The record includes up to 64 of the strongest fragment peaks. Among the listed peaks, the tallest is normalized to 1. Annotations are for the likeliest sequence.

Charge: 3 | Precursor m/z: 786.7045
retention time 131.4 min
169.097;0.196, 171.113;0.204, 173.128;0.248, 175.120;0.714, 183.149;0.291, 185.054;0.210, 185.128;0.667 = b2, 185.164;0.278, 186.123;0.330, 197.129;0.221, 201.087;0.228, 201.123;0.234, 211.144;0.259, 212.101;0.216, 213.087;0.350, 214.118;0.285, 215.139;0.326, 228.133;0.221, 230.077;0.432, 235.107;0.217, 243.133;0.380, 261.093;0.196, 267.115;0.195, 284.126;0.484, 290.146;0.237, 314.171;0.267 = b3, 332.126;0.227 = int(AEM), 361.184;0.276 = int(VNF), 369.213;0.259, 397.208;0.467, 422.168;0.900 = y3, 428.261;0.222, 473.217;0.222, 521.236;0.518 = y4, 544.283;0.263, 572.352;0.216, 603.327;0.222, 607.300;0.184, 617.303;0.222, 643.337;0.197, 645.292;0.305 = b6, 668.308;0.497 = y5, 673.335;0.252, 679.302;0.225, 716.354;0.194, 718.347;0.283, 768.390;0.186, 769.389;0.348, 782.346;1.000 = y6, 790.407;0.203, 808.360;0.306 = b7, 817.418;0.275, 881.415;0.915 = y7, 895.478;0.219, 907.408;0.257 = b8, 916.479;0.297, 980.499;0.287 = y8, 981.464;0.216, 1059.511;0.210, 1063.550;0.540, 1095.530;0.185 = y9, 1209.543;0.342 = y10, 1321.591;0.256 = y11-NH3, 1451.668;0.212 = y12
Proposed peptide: LAEMEAYVLENN[+0.9840]VVNFVC[+57.0215]DK [toss-up] / LAEMEAYVLEN[+0.9840]NVVNFVC[+57.0215]DK [toss-up]
Protein match: Trigger factor (tig, Q1LM61)
Location: 410-429
Observed mass: 2357.092 Da

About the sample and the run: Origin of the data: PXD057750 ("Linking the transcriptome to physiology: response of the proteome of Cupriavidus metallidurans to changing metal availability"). The sample was obtained from Cupriavidus metallidurans CH34. Recorded for this sample: medium: Tris-buffered mineral salt medium with sodium gluconate. Protease: trypsin. Peptides were fragmented with HCD and the spectra were recorded on Orbitrap Exploris 480.